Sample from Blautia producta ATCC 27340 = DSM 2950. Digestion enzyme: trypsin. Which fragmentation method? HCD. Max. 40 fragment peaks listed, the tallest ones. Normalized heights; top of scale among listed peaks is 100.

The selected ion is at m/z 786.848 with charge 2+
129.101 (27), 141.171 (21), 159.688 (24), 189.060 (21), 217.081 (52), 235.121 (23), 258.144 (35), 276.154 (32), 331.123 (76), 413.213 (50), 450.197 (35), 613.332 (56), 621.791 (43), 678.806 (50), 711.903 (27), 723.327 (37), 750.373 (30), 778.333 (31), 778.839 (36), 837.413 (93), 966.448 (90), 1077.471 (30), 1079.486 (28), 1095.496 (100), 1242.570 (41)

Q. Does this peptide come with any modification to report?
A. No, there is none to report.

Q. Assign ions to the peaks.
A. 276.154 -> y2 +EK, 413.213 -> y3 +H, 613.332 -> y5 +SL, 837.413 -> y7 +SH, 966.448 -> y8 +E, 1095.496 -> y9 +E, 1242.570 -> y10 +F, 621.791 -> y10++, 678.806 -> y11++ +N, 217.081 -> b2 +TD, 331.123 -> b3 +N, 129.101 -> y1-H2O, 258.144 -> y2-H2O, 778.333 -> parent-NH3++, 778.839 -> parent-NH3++ isotope

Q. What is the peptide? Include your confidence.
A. TDNFEESHSLHEK, 0.99

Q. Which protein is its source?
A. Aldoketomutase (GXM18_22430, A0ABX6JD25), residues 80 to 92.

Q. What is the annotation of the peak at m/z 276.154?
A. m/z 276.154 is assigned as y2, that is, the last 2 residues (EK), charge 1+.

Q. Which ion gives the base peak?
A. The identity of the m/z 1095.496 peak is y9: the last 9 residues (EESHSLHEK), charge 1+.